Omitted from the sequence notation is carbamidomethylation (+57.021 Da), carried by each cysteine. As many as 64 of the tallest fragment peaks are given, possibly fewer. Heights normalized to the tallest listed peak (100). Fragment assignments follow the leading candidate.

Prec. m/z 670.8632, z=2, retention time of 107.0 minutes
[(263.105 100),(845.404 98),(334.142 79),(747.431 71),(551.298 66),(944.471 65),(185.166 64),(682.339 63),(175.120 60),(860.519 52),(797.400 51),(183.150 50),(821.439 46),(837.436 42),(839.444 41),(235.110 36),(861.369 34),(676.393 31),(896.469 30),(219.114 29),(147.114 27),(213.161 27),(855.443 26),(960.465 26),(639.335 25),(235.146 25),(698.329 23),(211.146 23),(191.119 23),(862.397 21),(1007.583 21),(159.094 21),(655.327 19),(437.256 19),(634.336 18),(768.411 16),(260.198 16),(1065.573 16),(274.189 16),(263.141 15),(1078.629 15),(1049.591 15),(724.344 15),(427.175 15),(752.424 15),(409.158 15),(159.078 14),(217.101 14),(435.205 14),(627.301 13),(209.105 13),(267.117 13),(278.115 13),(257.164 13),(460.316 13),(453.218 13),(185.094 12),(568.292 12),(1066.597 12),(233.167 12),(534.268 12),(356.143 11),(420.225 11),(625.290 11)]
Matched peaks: {"y1 +K": 147.114, "y2 +I": 260.198, "y4 +SL": 460.316, "y6 +SE": 676.393, "y7 +A": 747.431, "y8 +L": 860.519, "y9 +F": 1007.583, "y10 +A": 1078.629, "b2 +FD": 263.105, "b3 +A": 334.142, "a2": 235.110}
Putative IDs: {"FDAFLASESLIK": 0.99}
PTMs: none
Chemical formula: C63H97N13O19
Calculated monoisotopic mass: 1339.7024 Da
Share of listed intensity explained: 25%
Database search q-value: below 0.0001
Protein match: Large ribosomal subunit protein uL1 (RpL10A, Q5UAS9)
Protein's organism: Bombyx mori
Precursor neutral mass: 1339.712 Da
Order not fixed by the main ion series: F1-D2, S7-E8, S9-L10
Probable co-eluting peptide: IVSM(+15.99)HALSPIVYMNYVR [z=3] - y1 175.120, b2 213.161, y2 274.189, y3 437.256, y4 551.298, b6 655.327, y5 682.339, b7 768.411, y6 845.404, b8 855.443, y7 944.471

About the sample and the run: The sample was sourced from Bombyx mori. Proteolytic enzyme: trypsin. Measured on Orbitrap Exploris 480 (HCD).